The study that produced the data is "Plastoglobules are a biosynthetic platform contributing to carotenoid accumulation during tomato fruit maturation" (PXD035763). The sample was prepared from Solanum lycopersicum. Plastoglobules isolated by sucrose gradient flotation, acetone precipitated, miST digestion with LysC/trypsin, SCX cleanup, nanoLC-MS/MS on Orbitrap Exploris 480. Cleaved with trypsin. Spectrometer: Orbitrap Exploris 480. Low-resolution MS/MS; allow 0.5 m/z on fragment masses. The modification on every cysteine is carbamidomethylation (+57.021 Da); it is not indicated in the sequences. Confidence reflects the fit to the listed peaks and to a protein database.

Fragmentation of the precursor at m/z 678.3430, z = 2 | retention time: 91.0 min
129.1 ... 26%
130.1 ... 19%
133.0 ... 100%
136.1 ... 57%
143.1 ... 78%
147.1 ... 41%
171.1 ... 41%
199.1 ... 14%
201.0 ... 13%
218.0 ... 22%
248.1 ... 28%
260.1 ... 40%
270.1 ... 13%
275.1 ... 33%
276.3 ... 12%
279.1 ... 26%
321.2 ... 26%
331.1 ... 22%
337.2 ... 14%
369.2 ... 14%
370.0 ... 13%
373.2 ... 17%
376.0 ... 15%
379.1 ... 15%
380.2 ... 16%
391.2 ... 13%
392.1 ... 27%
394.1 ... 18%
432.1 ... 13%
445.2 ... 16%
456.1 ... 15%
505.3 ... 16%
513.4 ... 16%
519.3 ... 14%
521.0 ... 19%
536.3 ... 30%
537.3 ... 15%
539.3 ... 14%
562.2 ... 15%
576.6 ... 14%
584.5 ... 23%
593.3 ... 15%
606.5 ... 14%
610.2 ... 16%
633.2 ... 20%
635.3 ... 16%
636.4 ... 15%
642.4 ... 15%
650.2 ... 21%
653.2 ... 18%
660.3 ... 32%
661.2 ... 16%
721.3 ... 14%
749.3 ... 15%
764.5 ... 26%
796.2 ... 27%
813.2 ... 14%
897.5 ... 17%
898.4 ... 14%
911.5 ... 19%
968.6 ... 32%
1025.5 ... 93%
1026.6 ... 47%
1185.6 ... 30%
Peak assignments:
| m/z | ion |
|---|---|
| 147.1 | y1 +K |
| 260.1 | y2 +I |
| 373.2 | y3 +I |
| 536.3 | y4 +Y |
| 764.5 | y6 +NN |
| 911.5 | y7 +F |
| 968.6 | y8 +G |
| 1025.5 | y9 +G |
| 513.4 | y9++ |
| 1185.6 | y10 +C |
| 593.3 | y10++ |
| 171.1 | b2 +GL |
| 331.1 | b3 +C |
| 445.2 | b5 +GG |
| 129.1 | y1-H2O |
| 519.3 | y4-NH3 |
| 143.1 | a2 |
| 136.1 | immonium Y |
| 1026.6 | y9 13C |
Rank 1: GLCGGFNNYIIK
Match confidence: confident
Formula: C61H94N16O17S
Calculated monoisotopic mass: 1354.6704 Da
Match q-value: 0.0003
Organism: Solanum lycopersicum